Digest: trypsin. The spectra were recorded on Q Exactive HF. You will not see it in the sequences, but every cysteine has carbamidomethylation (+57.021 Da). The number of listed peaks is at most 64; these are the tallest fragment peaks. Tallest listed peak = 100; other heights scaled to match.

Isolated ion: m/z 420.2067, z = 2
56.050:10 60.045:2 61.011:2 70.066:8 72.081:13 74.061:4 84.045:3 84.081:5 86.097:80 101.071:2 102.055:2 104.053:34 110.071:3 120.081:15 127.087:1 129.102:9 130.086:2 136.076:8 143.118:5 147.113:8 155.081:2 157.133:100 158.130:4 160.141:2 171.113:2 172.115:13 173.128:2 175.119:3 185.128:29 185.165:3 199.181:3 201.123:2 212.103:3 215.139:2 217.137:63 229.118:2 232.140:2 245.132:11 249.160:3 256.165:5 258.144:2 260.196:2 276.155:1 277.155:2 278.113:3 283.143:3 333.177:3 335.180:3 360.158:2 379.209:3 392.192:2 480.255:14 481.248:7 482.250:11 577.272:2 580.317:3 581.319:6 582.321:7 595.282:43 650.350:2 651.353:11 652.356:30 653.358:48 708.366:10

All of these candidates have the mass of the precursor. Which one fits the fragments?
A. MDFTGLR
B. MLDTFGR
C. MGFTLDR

MLDTFGR, labeled B. A count of matched b and y ions gives 2 for A, 8 for B and 3 for C.

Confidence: 0.99
Labelled peaks:
74.061: T immonium
86.097: L/I immonium
104.053: M immonium
120.081: F immonium
175.119: y1
201.123: LD-CO internal
217.137: a2
229.118: LD internal
232.140: y2
245.132: b2
360.158: b3
379.209: y3
480.255: y4
577.272: y5-H2O
595.282: y5
708.366: y6